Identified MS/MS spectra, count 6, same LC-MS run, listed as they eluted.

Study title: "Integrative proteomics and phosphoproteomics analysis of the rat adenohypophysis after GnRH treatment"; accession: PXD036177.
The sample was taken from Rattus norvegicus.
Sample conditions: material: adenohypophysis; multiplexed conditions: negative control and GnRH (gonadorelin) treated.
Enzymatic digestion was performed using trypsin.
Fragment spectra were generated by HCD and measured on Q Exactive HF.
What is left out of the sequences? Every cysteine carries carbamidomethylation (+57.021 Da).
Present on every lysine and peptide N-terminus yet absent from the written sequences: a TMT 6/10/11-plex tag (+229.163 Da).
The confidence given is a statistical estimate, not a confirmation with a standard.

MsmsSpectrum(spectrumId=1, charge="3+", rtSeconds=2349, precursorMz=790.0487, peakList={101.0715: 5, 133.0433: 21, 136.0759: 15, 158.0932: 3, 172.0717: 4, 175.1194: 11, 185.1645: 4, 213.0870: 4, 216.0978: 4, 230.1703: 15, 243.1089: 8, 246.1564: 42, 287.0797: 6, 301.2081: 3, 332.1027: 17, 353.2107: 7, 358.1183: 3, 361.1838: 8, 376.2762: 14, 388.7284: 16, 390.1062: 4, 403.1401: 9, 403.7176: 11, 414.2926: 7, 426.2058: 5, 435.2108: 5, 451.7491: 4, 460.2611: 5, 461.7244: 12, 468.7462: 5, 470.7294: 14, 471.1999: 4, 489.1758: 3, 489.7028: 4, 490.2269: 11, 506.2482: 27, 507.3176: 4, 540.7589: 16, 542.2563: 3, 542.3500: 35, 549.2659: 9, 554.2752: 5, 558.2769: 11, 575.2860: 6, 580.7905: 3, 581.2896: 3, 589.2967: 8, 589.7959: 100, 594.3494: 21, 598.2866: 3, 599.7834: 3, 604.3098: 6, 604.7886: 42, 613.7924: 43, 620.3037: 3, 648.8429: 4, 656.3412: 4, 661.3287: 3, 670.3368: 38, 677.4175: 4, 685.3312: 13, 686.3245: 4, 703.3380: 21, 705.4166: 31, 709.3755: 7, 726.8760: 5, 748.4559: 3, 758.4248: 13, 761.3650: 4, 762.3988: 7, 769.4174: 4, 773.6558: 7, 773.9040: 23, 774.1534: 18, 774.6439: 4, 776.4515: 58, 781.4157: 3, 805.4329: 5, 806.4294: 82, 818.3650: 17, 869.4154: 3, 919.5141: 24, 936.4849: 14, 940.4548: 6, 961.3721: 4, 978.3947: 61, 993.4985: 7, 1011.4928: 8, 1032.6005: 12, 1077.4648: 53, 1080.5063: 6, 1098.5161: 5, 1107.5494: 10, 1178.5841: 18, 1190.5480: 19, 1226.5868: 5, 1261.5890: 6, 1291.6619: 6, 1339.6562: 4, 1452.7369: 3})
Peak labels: 101.0715 immonium Q, 133.0433 immonium C(cam), 136.0759 immonium Y, 158.0932 y1-NH3, 175.1194 y1, 230.1703 tag ion, 243.1089 GNA internal, 246.1564 y2, 301.2081 b1, 332.1027 CGN internal, 361.1838 y3, 390.1062 CDN internal, 403.1401 ACGN internal, 414.2926 b2, 489.1758 VCDN internal, 489.7028 y8(2+), 490.2269 y4, 542.3500 b3, 589.2967 y5, 677.4175 a4, 685.3312 y6-H2O, 703.3380 y6, 705.4166 b4, 748.4559 a5, 776.4515 b5, 818.3650 y7, 936.4849 b6, 961.3721 y8-NH3, 978.3947 y8, 993.4985 b7, 1077.4648 y9, 1107.5494 b8, 1178.5841 b9, 1190.5480 y10, 1261.5890 y11, 1291.6619 b10
Proposed sequence: ALQYACGNALVCDNVEDAR 99%
Error: +3.9 ppm; Share of listed intensity explained: 43%; Bond coverage: 18 of 18; Observed mass: 2367.124 Da

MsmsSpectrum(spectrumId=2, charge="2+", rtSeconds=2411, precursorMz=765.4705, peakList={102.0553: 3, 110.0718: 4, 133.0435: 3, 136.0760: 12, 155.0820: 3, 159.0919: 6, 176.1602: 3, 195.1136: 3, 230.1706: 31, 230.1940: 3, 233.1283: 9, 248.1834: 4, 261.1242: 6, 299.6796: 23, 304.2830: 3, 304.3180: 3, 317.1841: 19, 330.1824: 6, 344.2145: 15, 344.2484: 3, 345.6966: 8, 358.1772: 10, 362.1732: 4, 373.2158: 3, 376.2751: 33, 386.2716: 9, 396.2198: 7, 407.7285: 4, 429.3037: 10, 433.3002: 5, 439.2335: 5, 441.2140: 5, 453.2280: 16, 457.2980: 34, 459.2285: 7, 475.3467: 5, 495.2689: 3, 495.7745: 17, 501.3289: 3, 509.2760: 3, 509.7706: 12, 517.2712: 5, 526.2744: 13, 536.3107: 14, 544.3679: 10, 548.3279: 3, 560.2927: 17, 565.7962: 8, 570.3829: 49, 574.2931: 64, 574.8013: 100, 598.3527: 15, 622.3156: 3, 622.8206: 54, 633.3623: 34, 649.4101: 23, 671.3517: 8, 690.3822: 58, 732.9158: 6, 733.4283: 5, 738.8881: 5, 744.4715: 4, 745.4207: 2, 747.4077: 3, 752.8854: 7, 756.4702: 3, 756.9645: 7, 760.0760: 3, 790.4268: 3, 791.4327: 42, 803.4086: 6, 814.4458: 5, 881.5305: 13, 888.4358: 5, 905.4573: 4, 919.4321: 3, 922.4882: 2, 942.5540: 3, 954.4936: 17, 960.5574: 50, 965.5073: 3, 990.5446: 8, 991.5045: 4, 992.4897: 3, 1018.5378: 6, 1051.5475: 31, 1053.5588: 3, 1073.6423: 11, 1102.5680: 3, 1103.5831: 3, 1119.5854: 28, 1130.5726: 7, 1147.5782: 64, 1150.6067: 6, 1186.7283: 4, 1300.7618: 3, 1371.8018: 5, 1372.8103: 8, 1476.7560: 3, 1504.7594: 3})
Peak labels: 230.1706 tag ion, 344.2145 b1, 376.2751 y1, 429.3037 a2, 457.2980 b2, 475.3467 y2, 544.3679 y3-H2O, 570.3829 b3, 649.4101 y4, 747.4077 y5-NH3, 756.4702 precursor-H2O(2+), 756.9645 precursor-NH3(2+), 881.5305 b6, 942.5540 y7-H2O, 960.5574 y7, 1073.6423 y8, 1186.7283 y9
Proposed sequence: NILPVDSSVK 99%
Error: +2.2 ppm; Share of listed intensity explained: 24%; Bond coverage: 6 of 9; Organism: Rattus norvegicus; Observed mass: 1528.926 Da

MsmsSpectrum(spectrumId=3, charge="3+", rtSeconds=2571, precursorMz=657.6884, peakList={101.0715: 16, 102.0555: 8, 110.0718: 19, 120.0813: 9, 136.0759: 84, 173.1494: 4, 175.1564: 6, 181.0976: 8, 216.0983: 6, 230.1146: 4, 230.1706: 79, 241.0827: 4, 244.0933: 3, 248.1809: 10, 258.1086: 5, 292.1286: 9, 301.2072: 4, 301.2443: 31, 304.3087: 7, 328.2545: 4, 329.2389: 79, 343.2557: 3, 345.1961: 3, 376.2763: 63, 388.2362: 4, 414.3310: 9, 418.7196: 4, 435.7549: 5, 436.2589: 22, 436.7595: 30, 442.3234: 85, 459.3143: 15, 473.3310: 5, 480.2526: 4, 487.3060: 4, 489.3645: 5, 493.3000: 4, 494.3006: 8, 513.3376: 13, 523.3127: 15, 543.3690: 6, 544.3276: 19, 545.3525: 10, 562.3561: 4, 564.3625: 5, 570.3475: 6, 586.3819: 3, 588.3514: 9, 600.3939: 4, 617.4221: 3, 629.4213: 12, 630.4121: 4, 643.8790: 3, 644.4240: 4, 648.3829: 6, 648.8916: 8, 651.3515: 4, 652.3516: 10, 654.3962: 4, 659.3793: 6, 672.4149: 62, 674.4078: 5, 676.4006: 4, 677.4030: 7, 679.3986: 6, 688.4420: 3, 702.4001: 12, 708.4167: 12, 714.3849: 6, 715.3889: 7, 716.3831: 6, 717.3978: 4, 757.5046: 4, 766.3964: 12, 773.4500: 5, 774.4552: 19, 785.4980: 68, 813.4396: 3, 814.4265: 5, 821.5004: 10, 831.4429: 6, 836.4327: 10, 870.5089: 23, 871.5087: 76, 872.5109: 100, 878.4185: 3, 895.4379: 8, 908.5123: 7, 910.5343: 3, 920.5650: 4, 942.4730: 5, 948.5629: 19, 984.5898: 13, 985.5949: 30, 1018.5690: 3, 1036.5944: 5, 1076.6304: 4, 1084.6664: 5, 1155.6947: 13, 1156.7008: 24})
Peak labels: 101.0715 immonium Q, 102.0555 immonium E, 136.0759 immonium Y, 230.1706 tag ion, 301.2443 a1, 329.2389 b1, 376.2763 y1, 414.3310 a2, 442.3234 b2, 459.3143 y2-CH4SO, 523.3127 y2, 543.3690 b3, 652.3516 y3, 654.3962 b4-H2O, 672.4149 b4, 702.4001 y4-CH4SO, 757.5046 a5, 766.3964 y4, 785.4980 b5, 831.4429 y5-CH4SO, 878.4185 y5-NH3, 895.4379 y5, 920.5650 a6, 948.5629 b6, 1076.6304 b7
Proposed sequence: VITELYQENEM[+15.9949]K 99%
Error: -0.1 ppm; Share of listed intensity explained: 49%; Bond coverage: 11 of 11; Organism: Rattus norvegicus; Observed mass: 1970.043 Da

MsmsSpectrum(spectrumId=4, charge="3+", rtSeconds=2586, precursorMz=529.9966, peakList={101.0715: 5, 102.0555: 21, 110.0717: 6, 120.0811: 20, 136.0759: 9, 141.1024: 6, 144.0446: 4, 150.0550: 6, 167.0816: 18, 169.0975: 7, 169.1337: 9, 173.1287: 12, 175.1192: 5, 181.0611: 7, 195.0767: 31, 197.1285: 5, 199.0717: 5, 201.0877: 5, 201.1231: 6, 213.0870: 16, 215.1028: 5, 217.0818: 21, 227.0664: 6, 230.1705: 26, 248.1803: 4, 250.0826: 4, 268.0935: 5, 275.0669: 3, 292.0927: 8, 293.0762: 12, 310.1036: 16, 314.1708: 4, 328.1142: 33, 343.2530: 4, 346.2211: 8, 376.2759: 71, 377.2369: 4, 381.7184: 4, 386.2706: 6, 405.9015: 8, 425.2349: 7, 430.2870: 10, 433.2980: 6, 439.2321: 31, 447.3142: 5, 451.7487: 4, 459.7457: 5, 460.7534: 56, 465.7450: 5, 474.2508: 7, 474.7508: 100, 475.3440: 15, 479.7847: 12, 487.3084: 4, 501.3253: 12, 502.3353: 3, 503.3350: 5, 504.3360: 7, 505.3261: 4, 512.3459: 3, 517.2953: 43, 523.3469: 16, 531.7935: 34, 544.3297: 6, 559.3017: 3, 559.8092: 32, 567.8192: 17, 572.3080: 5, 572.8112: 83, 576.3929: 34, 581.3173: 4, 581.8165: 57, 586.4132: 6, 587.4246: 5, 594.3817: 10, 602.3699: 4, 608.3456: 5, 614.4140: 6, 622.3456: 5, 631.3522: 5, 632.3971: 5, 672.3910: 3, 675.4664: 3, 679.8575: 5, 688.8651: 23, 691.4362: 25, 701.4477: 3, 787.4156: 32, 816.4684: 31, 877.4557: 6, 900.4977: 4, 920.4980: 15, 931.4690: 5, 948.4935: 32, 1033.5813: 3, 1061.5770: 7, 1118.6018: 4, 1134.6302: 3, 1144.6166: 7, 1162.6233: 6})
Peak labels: 230.1705 tag ion, 343.2530 b1, 376.2759 y1, 475.3440 y2, 501.3253 b3, 544.3297 y8(2+), 576.3929 y3, 586.4132 a4, 614.4140 b4, 675.4664 y4, 701.4477 b5, 816.4684 b6
Proposed sequence: LTGISDPVTVK 90%
Error: +1.9 ppm; Share of listed intensity explained: 16%; Bond coverage: 9 of 10; Organism: Rattus norvegicus; Observed mass: 1586.968 Da

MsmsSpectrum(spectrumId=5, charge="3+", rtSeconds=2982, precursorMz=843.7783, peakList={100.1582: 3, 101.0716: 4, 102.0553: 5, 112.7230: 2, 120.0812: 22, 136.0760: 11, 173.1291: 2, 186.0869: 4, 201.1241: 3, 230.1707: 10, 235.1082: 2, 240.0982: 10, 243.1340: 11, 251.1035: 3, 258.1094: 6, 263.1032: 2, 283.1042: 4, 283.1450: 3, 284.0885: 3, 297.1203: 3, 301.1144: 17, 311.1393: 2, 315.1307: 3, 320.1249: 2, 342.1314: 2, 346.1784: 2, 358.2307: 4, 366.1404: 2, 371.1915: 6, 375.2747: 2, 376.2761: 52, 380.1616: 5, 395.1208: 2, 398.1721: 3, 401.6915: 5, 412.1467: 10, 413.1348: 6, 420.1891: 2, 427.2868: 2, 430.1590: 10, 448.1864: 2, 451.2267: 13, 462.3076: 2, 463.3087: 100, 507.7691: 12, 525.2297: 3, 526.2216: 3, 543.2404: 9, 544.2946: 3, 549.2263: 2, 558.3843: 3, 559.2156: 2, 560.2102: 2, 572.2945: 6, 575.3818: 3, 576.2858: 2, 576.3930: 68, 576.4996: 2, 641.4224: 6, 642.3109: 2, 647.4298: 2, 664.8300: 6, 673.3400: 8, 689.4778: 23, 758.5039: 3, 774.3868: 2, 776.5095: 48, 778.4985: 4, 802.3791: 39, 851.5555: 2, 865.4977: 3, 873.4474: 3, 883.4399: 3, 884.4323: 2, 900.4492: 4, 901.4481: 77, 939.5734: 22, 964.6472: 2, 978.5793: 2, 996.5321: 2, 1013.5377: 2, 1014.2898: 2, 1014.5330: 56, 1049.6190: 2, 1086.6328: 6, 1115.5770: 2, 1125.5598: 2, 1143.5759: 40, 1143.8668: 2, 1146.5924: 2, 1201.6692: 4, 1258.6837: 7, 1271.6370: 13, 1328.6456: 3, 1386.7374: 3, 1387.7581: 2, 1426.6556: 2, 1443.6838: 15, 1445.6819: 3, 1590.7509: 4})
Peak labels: 101.0716 immonium Q, 102.0553 immonium E, 120.0812 immonium F, 136.0760 immonium Y, 173.1291 SL-CO internal, 186.0869 QG internal, 201.1241 SL internal, 230.1707 tag ion, 235.1082 DF-CO internal, 240.0982 EQ-H2O internal, 243.1340 LE internal, 251.1035 YS internal, 258.1094 EQ internal, 263.1032 DF internal, 283.1450 FY-CO internal, 297.1203 EQG-H2O internal, 301.1144 QGD internal, 311.1393 FY internal, 315.1307 EQG internal, 320.1249 GDF internal, 358.2307 b1, 371.1915 LEQ internal, 376.2761 y1, 380.1616 FYS-H2O internal, 398.1721 FYS internal, 430.1590 EQGD internal, 448.1864 QGDF internal, 463.3087 y2, 544.2946 b3, 558.3843 y3-H2O, 576.3930 y3, 673.3400 b4, 689.4778 y4, 758.5039 y5-H2O, 774.3868 a5, 776.5095 y5, 802.3791 b5, 873.4474 a6, 883.4399 b6-H2O, 901.4481 b6, 939.5734 y6, 1014.5330 b7, 1086.6328 y7, 1115.5770 a8, 1125.5598 b8-H2O, 1143.5759 b8, 1201.6692 y8, 1258.6837 y9, 1271.6370 b9, 1328.6456 b10, 1386.7374 y10, 1426.6556 b11-NH3, 1443.6838 b11, 1590.7509 b12
Proposed sequence: QGEEEVLEQGDFYSLLSK 99%
Error: +3.1 ppm; Share of listed intensity explained: 83%; Bond coverage: 16 of 17; Organism: Rattus norvegicus; Observed mass: 2528.313 Da

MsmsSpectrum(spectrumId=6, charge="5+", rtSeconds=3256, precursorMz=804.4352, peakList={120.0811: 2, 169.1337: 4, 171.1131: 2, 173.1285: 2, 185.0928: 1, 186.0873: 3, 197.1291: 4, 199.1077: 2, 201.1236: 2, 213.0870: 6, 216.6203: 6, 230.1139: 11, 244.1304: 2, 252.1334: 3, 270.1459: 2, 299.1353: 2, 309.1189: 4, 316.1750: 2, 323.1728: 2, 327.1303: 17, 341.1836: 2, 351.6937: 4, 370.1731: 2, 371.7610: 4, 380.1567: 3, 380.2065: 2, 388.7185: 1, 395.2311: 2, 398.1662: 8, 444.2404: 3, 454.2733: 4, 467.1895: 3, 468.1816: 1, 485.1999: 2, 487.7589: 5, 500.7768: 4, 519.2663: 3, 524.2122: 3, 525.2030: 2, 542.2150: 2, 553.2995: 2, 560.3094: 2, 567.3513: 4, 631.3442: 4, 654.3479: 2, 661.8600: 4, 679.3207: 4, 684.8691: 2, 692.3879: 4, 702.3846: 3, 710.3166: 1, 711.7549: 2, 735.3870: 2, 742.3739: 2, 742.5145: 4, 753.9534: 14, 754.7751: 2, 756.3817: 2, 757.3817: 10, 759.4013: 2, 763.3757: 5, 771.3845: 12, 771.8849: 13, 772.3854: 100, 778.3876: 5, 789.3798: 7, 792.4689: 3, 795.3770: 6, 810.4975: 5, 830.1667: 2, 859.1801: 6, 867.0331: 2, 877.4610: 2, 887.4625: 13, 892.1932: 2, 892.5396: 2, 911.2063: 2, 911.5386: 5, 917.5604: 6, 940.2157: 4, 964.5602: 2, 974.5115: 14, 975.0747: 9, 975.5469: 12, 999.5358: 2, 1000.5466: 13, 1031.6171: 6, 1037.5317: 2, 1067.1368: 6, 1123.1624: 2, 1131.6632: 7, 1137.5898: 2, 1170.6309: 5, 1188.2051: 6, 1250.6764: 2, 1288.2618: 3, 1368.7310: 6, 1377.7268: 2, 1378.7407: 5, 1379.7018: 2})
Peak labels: 487.7589 y9(2+), 560.3094 b3, 631.3442 b4, 679.3207 y6, 684.8691 y13(2+), 702.3846 b5, 735.3870 y14(2+), 742.3739 b6-NH3, 759.4013 b6, 778.3876 y7, 877.4610 y8, 887.4625 b7, 974.5115 y9, 1000.5466 b8, 1170.6309 y11, 1368.7310 y13
Proposed sequence: AMQAAGQIPATALLPTMTPDGLAVTPTPVPVVGSQMTR 90%
Error: +2.3 ppm; Share of listed intensity explained: 16%; Bond coverage: 13 of 37; Organism: Rattus norvegicus; Observed mass: 4017.140 Da